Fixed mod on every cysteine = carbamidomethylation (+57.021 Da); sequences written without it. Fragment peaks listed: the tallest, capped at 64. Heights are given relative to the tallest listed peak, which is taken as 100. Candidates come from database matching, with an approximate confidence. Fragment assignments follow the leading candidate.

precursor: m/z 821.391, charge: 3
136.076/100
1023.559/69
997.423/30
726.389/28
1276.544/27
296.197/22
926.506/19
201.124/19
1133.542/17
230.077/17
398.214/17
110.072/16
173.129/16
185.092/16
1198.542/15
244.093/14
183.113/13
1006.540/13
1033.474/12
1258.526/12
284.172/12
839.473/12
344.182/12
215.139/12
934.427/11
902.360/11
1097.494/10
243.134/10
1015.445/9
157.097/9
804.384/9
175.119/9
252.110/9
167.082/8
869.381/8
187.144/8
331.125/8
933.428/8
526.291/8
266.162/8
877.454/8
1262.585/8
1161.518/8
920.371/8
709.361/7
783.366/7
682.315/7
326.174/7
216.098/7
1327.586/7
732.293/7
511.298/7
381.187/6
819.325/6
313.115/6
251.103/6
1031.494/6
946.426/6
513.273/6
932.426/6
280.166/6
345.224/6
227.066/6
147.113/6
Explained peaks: 147.113 (y1), 284.172 (y2), 398.214 (y3), 511.298 (y4), 726.389 (y6), 839.473 (y7), 926.506 (y8), 1023.559 (y9), 230.077 (b2), 331.125 (b3), 732.293 (b6), 819.325 (b7), 920.371 (b8), 1161.518 (b10), 1276.544 (b11), 266.162 (y2-H2O), 381.187 (y3-NH3), 709.361 (y6-NH3), 1006.540 (y9-NH3), 313.115 (b3-H2O), 902.360 (b8-H2O), 1015.445 (b9-H2O), 1258.526 (b11-H2O), 157.097 (internal PS-CO), 167.082 (internal PS-H2O), 173.129 (internal SI-CO), 183.113 (internal SI-H2O), 185.092 (internal PS), 187.144 (internal TL-CO), 201.124 (internal SI), 215.139 (internal TL), 216.098 (internal NT), 244.093 (internal QD), 252.110 (internal NH), 110.072 (imm(H)), 136.076 (imm(Y))
Likeliest peptide: DNTYTHSTLQDYPSISQINHK
Confidence in the match: secure, 99%
Alternatives: -
Mods: none
Formula: C106H160N30O38
Share of listed intensity explained: 68%
Cleavages seen: 15 of 20
Order not shown by the fragments: D1-N2, Y4-H6, L9-Q10, S16-Q17

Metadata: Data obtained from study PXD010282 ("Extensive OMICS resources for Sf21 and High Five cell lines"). Organisms in this study: Spodoptera frugiperda and Trichoplusia ni. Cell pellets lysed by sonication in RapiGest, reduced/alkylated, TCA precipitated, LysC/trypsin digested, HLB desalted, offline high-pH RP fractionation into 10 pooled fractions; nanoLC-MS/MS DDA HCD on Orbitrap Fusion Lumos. Experimental condition: strain: Sf21; material: cells; extract: tryptic peptides, high pH reversed-phase prefractionated; method: MaxQuant Andromeda peak list, HCD FTMS. Digestion protease: trypsin. Fragment m/z values are singly charged equivalents where a charge could be assigned, and as recorded otherwise.